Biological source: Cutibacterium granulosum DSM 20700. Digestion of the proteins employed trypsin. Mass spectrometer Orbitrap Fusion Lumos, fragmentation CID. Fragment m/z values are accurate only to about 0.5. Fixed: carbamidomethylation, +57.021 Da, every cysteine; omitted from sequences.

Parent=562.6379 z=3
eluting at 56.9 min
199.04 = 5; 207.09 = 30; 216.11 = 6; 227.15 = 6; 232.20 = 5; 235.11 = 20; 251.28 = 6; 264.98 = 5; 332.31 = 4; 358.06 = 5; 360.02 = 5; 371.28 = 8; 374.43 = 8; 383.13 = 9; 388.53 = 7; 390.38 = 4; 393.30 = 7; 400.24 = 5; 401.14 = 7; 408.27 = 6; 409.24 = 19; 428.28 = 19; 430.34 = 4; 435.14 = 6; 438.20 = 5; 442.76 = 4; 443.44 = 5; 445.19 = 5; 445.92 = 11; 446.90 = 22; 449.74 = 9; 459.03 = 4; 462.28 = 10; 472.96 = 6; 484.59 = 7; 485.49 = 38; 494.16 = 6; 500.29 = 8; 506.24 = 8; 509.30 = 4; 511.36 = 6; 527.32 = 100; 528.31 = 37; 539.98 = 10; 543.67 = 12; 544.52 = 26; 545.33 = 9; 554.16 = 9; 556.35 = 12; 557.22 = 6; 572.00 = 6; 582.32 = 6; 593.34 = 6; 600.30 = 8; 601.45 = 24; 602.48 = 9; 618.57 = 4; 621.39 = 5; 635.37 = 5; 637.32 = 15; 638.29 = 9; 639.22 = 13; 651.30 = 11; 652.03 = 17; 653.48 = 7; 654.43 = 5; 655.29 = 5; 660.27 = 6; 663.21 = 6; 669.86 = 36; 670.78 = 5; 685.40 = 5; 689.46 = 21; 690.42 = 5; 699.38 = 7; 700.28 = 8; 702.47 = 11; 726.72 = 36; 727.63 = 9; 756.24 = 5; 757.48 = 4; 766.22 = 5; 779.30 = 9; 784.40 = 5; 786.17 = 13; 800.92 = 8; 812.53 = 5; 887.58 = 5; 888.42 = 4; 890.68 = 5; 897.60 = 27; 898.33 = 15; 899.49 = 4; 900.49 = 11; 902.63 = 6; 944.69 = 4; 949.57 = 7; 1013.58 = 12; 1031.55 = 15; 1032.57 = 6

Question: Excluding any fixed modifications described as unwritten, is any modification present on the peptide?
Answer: No modifications to list.

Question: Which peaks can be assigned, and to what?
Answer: 232.20 [y2], 430.34 [y4], 527.32 [y5], 655.29 [y6], 900.49 [y9], 543.67 [y11++], 601.45 [y12++], 669.86 [y13++], 726.72 [y14++], 235.11 [b2], 600.30 [b5], 699.38 [b6], 1031.55 [b10], 637.32 [y6-H2O], 207.09 [a2], 485.49 [b4 or y10-H2O++], 528.31 [y5 isotope], 1032.57 [b10 isotope]

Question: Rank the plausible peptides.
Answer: SFLHDVSTGSKPVVGR 99%

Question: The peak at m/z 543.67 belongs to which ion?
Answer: Identity of m/z 543.67: y11++ - the last 11 residues (VSTGSKPVVGR), charge 2+.